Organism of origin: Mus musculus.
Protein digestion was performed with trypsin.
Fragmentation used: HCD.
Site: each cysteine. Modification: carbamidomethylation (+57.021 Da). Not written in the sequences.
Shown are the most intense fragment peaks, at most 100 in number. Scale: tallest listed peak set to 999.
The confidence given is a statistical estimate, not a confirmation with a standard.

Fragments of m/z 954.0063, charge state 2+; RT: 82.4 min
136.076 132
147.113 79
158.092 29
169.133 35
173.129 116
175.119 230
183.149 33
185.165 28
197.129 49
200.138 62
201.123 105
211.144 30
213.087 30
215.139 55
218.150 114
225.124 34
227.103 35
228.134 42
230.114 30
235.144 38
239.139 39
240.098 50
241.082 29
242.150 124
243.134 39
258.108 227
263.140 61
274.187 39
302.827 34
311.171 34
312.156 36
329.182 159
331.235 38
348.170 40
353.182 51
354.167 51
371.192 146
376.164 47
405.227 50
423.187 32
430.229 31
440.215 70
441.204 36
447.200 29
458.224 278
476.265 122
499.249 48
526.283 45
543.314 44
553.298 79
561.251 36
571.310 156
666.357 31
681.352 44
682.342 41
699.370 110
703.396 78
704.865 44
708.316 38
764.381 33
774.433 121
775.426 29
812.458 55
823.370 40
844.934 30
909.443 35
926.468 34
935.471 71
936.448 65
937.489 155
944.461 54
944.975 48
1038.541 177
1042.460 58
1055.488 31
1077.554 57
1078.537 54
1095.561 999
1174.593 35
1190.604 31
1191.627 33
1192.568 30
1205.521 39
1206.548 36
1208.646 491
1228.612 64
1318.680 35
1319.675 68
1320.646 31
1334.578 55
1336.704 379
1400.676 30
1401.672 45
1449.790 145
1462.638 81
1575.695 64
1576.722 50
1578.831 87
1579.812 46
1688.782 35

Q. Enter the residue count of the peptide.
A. Its length is 17 residues.

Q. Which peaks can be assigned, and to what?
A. 175.119: y1+ | 274.187: y2+ | 405.227: y3+ | 476.265: y4+ | 703.396: y6+ | 774.433: y7+ | 937.489: y8+ | 1038.541: y9+ | 1095.561: y10+ | 1208.646: y11+ | 1336.704: y12+ | 1449.790: y13+ | 1578.831: y14+ | 201.123: b2+ | 329.182: b3+ | 458.224: b4+ | 571.310: b5+ | 699.370: b6+ | 812.458: b7+ | 158.092: y1-NH3+ | 1077.554: y10-H2O+ | 1078.537: y10-NH3+ | 1191.627: y11-NH3+ | 1319.675: y12-NH3+ | 311.171: b3-H2O+ | 312.156: b3-NH3+ | 440.215: b4-H2O+ | 553.298: b5-H2O+ | 681.352: b6-H2O+ | 682.342: b6-NH3+ | 173.129: a2+ | 430.229: a4+ | 543.314: a5+ | 200.138: NI-CO internal | 215.139: EL-CO internal | 225.124: EL-H2O internal | 228.134: NI internal | 230.114: QE-CO internal | 240.098: QE-H2O internal | 242.150: LQ internal | 243.134: EL internal | 258.108: QE internal | 353.182: LQE-H2O internal | 371.192: LQE internal | 499.249: QELQ internal | 136.076: Y immonium

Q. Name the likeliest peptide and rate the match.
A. SLQELQIGTYANIAMVR (99%)